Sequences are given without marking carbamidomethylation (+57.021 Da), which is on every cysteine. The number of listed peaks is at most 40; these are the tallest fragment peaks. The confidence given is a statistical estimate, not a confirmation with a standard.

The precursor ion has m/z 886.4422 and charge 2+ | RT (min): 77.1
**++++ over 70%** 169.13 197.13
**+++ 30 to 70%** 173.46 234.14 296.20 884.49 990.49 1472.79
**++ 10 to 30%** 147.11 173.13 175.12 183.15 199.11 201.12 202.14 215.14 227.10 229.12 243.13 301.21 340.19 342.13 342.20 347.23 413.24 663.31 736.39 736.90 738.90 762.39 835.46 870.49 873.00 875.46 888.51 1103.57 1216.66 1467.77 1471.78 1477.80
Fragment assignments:
- 175.12: y1
- 663.31: y5
- 762.39: y6
- 875.46: y7
- 990.49: y8
- 1103.57: y9
- 1216.66: y10
Candidate peptides:
* VDDPELIDLVEMEVR (highly likely, 90%)
Formula: C76H126N18O28S
Theoretical neutral mass: 1770.8710 Da
Explained intensity: 14%
Bond coverage: 7 of 14
Neutral mass: 1770.870 Da
Order not shown by the fragments: V1-E5, E11-V14

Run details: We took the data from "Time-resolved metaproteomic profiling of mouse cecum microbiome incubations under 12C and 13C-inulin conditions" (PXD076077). Proteins were digested with trypsin. Instrument and fragmentation method: Orbitrap Fusion, HCD.